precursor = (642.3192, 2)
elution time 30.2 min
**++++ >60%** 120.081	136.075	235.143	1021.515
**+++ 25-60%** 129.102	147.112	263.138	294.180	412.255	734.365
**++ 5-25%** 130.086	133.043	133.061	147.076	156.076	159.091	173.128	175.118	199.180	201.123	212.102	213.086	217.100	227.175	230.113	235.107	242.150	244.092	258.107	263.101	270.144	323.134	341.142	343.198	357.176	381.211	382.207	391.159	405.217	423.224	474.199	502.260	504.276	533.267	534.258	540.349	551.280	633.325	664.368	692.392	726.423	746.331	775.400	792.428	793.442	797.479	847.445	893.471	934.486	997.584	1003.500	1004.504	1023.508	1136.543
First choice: FDQTQIQEFK
Chance of being right: 99%
Modified residues: none; Molecular formula: C58H86N14O19; Calculated mass: 1282.6194 Da; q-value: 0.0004
Peak labels:
m/z 120.081: Imm-F
m/z 129.102: y1-H2O
m/z 130.086: y1-NH3
m/z 147.112: y1
m/z 212.102: int(QT-H2O)
m/z 230.113: int(QT)
m/z 235.107: a2
m/z 242.150: int(QI)
m/z 244.092: int(DQ)
m/z 258.107: int(QE)
m/z 263.101: b2
m/z 294.180: y2
m/z 343.198: int(TQI)
m/z 391.159: b3
m/z 405.217: y3-H2O
m/z 423.224: y3
m/z 474.199: b4-H2O
m/z 502.260: y8-H2O++
m/z 533.267: y4-H2O
m/z 534.258: y4-NH3
m/z 551.280: y4
m/z 664.368: y5
m/z 775.400: y6-NH3
m/z 792.428: y6
m/z 893.471: y7
m/z 1004.504: y8-NH3
m/z 1021.515: y8
m/z 1136.543: y9

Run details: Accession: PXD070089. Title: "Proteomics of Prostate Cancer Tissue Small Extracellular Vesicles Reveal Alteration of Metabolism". The analysed material came from Mus musculus. Conditions of this sample: material: prostate tissue small extracellular vesicles; extract: ultracentrifugation with iodixanol density cushion. The digestion used trypsin. The peptide ions were fragmented by HCD; the mass spectrometer was Q Exactive HF.